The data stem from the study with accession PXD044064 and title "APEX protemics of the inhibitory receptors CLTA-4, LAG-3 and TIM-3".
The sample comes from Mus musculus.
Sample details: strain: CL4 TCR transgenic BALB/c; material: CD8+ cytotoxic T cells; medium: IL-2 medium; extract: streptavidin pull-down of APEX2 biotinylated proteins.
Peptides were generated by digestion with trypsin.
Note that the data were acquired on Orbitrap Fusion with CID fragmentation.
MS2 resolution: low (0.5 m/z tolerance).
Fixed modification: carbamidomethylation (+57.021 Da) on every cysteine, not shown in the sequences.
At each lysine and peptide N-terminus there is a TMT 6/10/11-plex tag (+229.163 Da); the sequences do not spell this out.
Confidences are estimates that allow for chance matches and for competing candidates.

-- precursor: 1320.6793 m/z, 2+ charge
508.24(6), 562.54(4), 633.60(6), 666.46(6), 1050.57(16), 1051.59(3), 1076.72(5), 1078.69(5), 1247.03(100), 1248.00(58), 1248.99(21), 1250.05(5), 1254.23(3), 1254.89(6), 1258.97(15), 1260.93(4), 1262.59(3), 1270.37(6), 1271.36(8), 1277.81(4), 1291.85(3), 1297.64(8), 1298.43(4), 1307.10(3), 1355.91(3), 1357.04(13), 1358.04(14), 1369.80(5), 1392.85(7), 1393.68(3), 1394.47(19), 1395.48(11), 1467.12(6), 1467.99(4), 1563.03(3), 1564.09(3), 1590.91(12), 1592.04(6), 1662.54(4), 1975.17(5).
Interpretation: YDSAPATDGS[Formyl]GTALGWTVAWK, probability 0.25; YDSAPATDGSGT[Formyl]ALGWTVAWK, probability 0.10
Explained peaks for the first candidate:
| m/z | ion |
|---|---|
| 562.54 | y2 |
| 633.60 | y3 |
| 1076.72 | y7 |
| 1260.93 | y9 |
| 1590.91 | y13 |
| 1975.17 | y17 |
| 508.24 | b2 |
| 666.46 | b4 |
| 1050.57 | b8 |
| 1262.59 | b11-NH3 |
| 1051.59 | b8 iso1 |
| 1592.04 | y13 iso1 |